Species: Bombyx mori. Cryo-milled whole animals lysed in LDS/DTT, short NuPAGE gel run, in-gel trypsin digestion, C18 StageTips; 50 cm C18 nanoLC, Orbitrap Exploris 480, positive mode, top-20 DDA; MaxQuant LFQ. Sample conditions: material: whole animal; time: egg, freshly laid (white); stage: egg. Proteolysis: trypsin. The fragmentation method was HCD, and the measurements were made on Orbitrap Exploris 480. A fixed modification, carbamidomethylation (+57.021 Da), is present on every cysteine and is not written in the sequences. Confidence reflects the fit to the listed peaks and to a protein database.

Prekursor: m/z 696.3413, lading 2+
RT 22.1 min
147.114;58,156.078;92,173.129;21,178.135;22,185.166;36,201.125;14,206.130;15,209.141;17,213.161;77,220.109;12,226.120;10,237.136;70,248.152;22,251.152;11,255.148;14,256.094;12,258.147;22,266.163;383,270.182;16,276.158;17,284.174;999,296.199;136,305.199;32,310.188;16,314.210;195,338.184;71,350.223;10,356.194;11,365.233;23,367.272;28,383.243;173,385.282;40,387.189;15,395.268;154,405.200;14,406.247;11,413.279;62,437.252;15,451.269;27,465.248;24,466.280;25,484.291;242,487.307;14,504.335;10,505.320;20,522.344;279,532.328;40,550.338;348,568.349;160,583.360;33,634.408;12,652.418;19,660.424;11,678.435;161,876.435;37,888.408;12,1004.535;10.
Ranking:
* GSENKGDTVVEEK, high
Mods: none | Formula: C56H94N16O25 | Backbone bonds with an ion: 6 of 12
Peak labels: 147.114 (y1), 256.094 (b3-H2O), 258.147 (y2-H2O), 276.158 (y2), 387.189 (y3-H2O), 405.200 (y3), 876.435 (y8), 888.408 (b9), 1004.535 (y9)